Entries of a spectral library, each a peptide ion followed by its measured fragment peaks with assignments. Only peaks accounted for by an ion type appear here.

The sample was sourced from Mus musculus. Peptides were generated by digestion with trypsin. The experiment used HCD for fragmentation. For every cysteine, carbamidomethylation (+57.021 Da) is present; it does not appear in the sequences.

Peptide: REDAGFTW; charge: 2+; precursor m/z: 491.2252
112.087 | 4 "imm(R-NH3)"
120.081 | 54 "imm(F)"
159.092 | 54 "imm(W)"
187.087 | 7 "y1-H2O"
205.097 | 100 "y1"
286.151 | 4 "b2"
288.134 | 8 "y2-H2O"
306.144 | 48 "y2"
384.151 | 5 "b3-NH3"
389.179 | 4 "b7^2"
401.178 | 37 "b3"
435.202 | 5 "y3-H2O"
472.215 | 9 "b4"
482.219 | 9 "precursor-H2O^2"
512.209 | 4 "b5-NH3"
529.236 | 51 "b5"
648.309 | 78 "a6"
676.304 | 63 "b6"
749.357 | 55 "a7"
759.341 | 25 "b7-H2O"
777.352 | 32 "b7"
Certainty: secure, 99%

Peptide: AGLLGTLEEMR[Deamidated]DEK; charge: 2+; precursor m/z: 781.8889
102.055 | 5 "imm(E)"
129.102 | 15 "y1-H2O"
130.086 | 6 "y1-NH3"
147.113 | 13 "y1"
171.113 | 6 "internal-GL"
214.155 | 7 "a3"
242.149 | 100 "b3"
243.134 | 9 "internal-LE"
245.077 | 5 "internal-DE"
254.150 | 15 "internal-LGT-H2O"
258.145 | 12 "y2-H2O"
272.160 | 6 "internal-LGT"
276.155 | 15 "y2"
284.197 | 5 "internal-GLL"
327.238 | 15 "a4"
355.233 | 7 "b4"
391.181 | 34 "y3"
495.292 | 12 "b6-H2O"
548.267 | 7 "y4"
679.307 | 9 "y5"
791.323 | 7 "y6-NH3"
808.349 | 9 "y6"
920.366 | 13 "y7-NH3"
937.391 | 16 "y7"
1033.448 | 7 "y8-NH3"
1050.474 | 6 "y8"
1134.497 | 6 "y9-NH3"
1151.524 | 6 "y9"
1191.519 | 28 "y10-NH3"
1208.551 | 13 "y10"
Certainty: probable, 90%